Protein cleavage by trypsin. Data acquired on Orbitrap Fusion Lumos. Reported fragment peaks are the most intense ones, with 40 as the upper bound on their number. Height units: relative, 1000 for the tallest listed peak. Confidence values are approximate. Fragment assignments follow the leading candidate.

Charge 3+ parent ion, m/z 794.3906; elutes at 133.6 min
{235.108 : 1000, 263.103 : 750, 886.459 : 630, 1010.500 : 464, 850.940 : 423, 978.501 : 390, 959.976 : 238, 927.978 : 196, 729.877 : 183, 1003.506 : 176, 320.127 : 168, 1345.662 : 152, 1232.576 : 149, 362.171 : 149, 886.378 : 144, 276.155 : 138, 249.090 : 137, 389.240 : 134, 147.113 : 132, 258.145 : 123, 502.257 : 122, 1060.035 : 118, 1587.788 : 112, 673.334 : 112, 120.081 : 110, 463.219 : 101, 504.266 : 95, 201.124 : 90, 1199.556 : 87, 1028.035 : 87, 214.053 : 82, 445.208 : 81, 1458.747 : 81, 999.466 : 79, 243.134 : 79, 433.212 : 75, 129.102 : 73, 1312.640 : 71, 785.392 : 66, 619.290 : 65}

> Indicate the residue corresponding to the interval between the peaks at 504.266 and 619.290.
Gap: 115.024 | Match: aspartate (D) | Residue mass: 115.027

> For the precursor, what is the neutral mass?
Using (m/z − 1.00728) × 3, the mass is 2380.150 Da.

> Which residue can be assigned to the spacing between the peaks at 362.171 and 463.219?
Difference 101.048, in line with threonine (T) (residue mass 101.048).

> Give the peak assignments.
147.113 is y1, 276.155 is y2, 389.240 is y3, 504.266 is y4, 619.290 is y5, 1003.506 is y8, 502.257 is y8^2+, 1232.576 is y10, 1345.662 is y11, 673.334 is y11^2+, 1458.747 is y12, 729.877 is y12^2+, 1587.788 is y13, 850.940 is y14^2+, 886.459 is y15^2+, 959.976 is y16^2+, 1010.500 is y17^2+, 1060.035 is y18^2+, 263.103 is b2, 362.171 is b3, 463.219 is b4, 129.102 is y1-H2O, 258.145 is y2-H2O, 785.392 is y13-H2O^2+, 927.978 is y16-CH4SO^2+, 978.501 is y17-CH4SO^2+, 1028.035 is y18-CH4SO^2+, 445.208 is b4-H2O, 235.108 is a2, 201.124 is internal VT, 243.134 is internal IE, 249.090 is internal TM(ox), 320.127 is internal TM(ox)A, 433.212 is internal TM(ox)AI, 120.081 is Imm-F

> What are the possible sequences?
#1 DFVTM(ox)AIEIINDIRDDDIEK | firm, 99%

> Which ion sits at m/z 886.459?
The annotation at m/z 886.459 is y15^2+, which stands for the last 15 residues (AIEIINDIRDDDIEK), charge 2+.